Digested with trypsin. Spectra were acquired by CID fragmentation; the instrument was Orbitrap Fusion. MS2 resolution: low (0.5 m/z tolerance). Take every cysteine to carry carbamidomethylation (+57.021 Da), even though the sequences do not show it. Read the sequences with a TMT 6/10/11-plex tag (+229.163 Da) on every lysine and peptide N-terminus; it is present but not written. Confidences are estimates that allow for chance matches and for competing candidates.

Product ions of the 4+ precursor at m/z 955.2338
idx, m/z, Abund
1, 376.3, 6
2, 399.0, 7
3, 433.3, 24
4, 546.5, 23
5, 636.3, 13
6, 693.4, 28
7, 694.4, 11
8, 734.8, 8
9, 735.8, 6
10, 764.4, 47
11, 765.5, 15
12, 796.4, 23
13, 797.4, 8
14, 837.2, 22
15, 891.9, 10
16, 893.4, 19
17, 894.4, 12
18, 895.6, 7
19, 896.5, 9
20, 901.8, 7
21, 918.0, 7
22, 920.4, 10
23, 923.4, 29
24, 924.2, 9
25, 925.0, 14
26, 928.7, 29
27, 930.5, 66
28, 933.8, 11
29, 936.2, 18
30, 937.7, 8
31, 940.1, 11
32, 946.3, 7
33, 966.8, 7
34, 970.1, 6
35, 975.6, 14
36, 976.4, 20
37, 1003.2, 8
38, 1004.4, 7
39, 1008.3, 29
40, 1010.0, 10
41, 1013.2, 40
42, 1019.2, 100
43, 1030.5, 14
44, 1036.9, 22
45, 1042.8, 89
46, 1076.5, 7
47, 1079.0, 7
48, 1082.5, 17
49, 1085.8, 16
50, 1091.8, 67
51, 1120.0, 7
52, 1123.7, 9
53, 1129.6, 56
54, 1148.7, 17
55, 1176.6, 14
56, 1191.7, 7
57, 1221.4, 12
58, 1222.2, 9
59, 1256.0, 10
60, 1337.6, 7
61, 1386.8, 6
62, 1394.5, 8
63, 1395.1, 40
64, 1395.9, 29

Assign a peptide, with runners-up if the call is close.
VVRPDSELGERPPEDNQSFQYDHEAFLGK (99%)

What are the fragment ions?
376.3  y1
399.0  b5^2+
433.3  y2
546.5  y3
636.3  b15^3+
693.4  y4
694.4  y4 13C
764.4  y5
765.5  y5 13C
796.4  b5
797.4  b5 13C
891.9  b21^3+
893.4  y6
894.4  y6 13C
936.2  y22^3+
1008.3  y24^3+
1019.2  b24^3+
1030.5  y7
1042.8  b25^3+
1091.8  b26^3+
1129.6  b27^3+
1191.7  b19^2+
1256.0  b20^2+
1395.1  b22^2+

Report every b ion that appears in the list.
b5, b15, b19, b20, b21, b22, b24, b25, b26 and b27.

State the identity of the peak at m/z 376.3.
The ion at m/z 376.3 is y1, corresponding to the last residue (K), charge 1+.